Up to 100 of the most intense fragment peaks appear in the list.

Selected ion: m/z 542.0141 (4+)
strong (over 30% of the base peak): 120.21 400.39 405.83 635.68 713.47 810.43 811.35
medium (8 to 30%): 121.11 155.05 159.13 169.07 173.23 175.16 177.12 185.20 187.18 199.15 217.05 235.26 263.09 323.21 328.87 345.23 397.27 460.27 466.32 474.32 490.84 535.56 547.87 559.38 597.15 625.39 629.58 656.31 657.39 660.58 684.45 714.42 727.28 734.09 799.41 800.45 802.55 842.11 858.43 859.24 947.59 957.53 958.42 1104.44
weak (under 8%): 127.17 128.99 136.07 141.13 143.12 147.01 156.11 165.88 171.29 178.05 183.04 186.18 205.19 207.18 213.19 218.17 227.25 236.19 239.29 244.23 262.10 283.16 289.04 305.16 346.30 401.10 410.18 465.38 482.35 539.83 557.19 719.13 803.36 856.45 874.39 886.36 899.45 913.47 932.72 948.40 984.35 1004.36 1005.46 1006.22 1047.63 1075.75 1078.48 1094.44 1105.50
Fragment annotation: 175.16 y1, 345.23 y3, 173.23 y3++, 460.27 y4, 559.38 y5, 656.31 y6, 328.87 y6++, 713.47 y7, 810.43 y8, 405.83 y8++, 947.59 y9, 474.32 y9++, 660.58 y13++, 734.09 y14++, 802.55 y15++, 597.15 y17+++, 635.68 y18+++, 684.45 y19+++, 262.10 b3, 899.45 b9-H2O, 120.21 immonium F, 714.42 y7 isotope, 811.35 y8 isotope, 948.40 y9 isotope
Possible identities:
#1 GGFDGQHFAAMVHPGPVDVAR | 99%
Formula: C96H141N29O27S | Calculated mass: 2164.0272 Da | Precursor mass error: +0.0 ppm | Protein match: Peptidase M20 domain-containing protein 2 (MSMEG_1679, A0QT17) | Residues: 140-160 | Taxon: Mycolicibacterium smegmatis | Order not shown by the fragments: G5-Q6, A9-V12, V19-A20

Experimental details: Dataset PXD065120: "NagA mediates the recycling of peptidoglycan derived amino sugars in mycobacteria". Taxon: Mycolicibacterium smegmatis. Sample conditions: material: whole cells; medium: Middlebrook 7H9; time: mid-exponential phase (OD600 0.8); genotype: nagA deletion mutant. Protein cleavage by trypsin. Instrument: Orbitrap Fusion. Fragment m/z values are accurate only to about 0.5.